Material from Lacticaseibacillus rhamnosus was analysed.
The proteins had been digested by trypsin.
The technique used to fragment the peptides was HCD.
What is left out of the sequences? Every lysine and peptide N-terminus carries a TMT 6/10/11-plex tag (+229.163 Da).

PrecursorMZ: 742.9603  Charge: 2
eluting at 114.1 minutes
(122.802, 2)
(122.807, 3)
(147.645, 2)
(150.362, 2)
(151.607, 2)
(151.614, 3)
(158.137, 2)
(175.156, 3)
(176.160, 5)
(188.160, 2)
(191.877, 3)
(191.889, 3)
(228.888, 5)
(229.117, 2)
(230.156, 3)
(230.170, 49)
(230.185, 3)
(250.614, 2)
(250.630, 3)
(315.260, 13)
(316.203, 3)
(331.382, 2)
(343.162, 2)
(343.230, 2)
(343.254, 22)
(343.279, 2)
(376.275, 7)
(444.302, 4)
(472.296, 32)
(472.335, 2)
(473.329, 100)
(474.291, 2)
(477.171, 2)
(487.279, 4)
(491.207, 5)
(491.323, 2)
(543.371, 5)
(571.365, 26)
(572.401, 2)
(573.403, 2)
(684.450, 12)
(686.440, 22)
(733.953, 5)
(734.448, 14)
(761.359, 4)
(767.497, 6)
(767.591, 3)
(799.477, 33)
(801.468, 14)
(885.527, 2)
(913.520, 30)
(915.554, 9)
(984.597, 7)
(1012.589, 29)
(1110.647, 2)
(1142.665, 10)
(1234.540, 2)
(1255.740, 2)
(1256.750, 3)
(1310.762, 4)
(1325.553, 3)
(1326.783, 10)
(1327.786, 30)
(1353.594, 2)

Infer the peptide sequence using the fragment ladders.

Precursor m/z 742.9603 at 2+ works out to 1483.906 Da neutral mass.

y series read C-terminus first; origin at water plus a proton (19.018):
y1 376.275: +357.257 = K(+229.16)
y2 473.329: +97.054 = P
y3 572.401: +99.072 = V
y4 686.440: +114.039 = N
y5 801.468: +115.028 = D
y(n) 1142.665: +341.197 = a gap of unknown composition
How far from the last y ion to MH+? 342.25 = L/I with the terminal +229.16

b ladder, starting at 1.007 for a proton, read from the N-terminus:
b1 343.254: +342.247 = L/I with the terminal +229.16
b2 472.296: +129.042 = E
b3 571.365: +99.069 = V
b4 684.450: +113.085 = L/I
b5 799.477: +115.027 = D
b6 913.520: +114.043 = N
b7 1012.589: +99.069 = V
Subtracting water and the last b ion from MH+: 454.31 = a gap that could be K(+229.16) + P

The peptide that matches is IEVLDNVPK, with a calculated mass of 1483.902 Da. Note that the steps do not separate L from I.

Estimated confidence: very strong
Peak assignments:
internal-EV 229.117
whole tag 230.170
a1 315.260
internal-LDN 343.162
b1 343.254
y1 376.275
a2 444.302
b2 472.296
y2 473.329
a3 543.371
b3 571.365
y3 572.401
b4 684.450
y4 686.440
p-H2O(2+) 733.953
p-NH3(2+) 734.448
b5 799.477
y5 801.468
a6 885.527
b6 913.520
a7 984.597
b7 1012.589
y8 1142.665